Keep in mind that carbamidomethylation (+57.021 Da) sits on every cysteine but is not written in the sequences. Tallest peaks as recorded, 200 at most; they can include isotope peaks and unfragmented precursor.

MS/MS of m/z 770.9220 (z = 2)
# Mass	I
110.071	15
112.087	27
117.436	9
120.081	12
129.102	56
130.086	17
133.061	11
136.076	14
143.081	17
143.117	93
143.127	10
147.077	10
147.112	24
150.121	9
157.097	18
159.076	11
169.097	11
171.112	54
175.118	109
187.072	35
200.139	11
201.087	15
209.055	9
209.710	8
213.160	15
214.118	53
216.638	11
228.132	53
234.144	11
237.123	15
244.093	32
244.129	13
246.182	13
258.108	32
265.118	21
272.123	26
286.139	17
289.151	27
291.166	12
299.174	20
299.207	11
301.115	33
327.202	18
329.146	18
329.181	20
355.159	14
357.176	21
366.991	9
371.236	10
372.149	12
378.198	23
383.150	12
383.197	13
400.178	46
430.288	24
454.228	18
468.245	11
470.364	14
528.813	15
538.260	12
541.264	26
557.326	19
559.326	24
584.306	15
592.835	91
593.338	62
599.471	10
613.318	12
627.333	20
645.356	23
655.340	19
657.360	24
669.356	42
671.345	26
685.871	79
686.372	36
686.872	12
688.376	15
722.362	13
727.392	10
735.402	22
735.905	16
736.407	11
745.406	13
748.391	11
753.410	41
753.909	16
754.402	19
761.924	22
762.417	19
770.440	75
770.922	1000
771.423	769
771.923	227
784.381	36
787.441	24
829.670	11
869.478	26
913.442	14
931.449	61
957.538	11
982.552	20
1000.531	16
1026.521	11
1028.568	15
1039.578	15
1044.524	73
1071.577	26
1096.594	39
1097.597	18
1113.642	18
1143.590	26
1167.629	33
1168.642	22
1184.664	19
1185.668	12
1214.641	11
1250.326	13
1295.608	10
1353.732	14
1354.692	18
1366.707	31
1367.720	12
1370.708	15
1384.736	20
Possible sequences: {"AVGEAGGLVVEEVRR": "99%"}
Mods: none
Molecular formula: C65H113N21O22
Mass error: -4.8 ppm
Cleavages seen: 12 of 14
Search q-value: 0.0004
Protein match: K(+)-insensitive pyrophosphate-energized proton pump (hppA, A0A0K2GGC2)
Residues: 532-546
Organism: Nitrospira moscoviensis
Measured neutral mass: 1539.829 Da
Matched peaks:
ion	m/z
immonium R-NH3	112.09
a(2)	143.12
b(2)	171.11
y(1)	175.12
a(3)	200.14
b(3)	228.13
int. GEA	258.11
int. VGE	286.14
int. GGLV	327.20
a(4)	329.18
b(4)	357.18
y(3)	430.29
y(9) 2+	528.81
y(10) 2+	557.33
y(4)	559.33
y(11) 2+	592.84
y(11) 2+ isotope	593.34
b(8)	655.34
y(12) 2+	657.36
y(5)-NH3	671.35
y(13) 2+	685.87
y(13) 2+ isotope	686.37
y(13) 2+ 2nd isotope	686.87
y(5)	688.38
y(14) 2+	735.40
y(14) 2+ isotope	735.91
y(14) 2+ 2nd isotope	736.41
b(9)	754.40
p-H2O 2+	761.92
p 2+	770.92
p 2+ isotope	771.42
p 2+ 2nd isotope	771.92
y(6)	787.44
y(7)-NH3	869.48
y(8)-NH3	982.55
y(9)-NH3	1039.58
y(10)-NH3	1096.59
y(10)-NH3 isotope	1097.60
y(10)	1113.64
y(11)-NH3	1167.63
y(11)-NH3 isotope	1168.64
y(11)	1184.66
y(11) isotope	1185.67
y(13)-NH3	1353.73
b(14)	1366.71
b(14) isotope	1367.72
y(13)	1370.71
Likely co-fragmented peptide: VGDQVLFDKYSGSK (2+), giving y(1) 147.11, b(2) 157.10, y(2) 234.14, b(3) 272.12, y(3) 291.17, y(4) 378.20, b(4) 400.18, y(5) 541.26, y(6) 669.36, y(7) 784.38, y(8) 931.45

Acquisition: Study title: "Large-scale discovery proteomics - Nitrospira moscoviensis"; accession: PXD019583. The sample comes from Nitrospira moscoviensis. Experimental condition: run type: fraction series; strain: M-1; genome: NZ_CP011801.1; material: cells; medium: NOB mineral salts medium with nitrite; setting: membrane bioreactor, steady state; extract: soluble protein fraction, high pH reversed-phase fractionated; fraction: high pH fraction 3. The digest was prepared with trypsin. MS instrument: Q Exactive.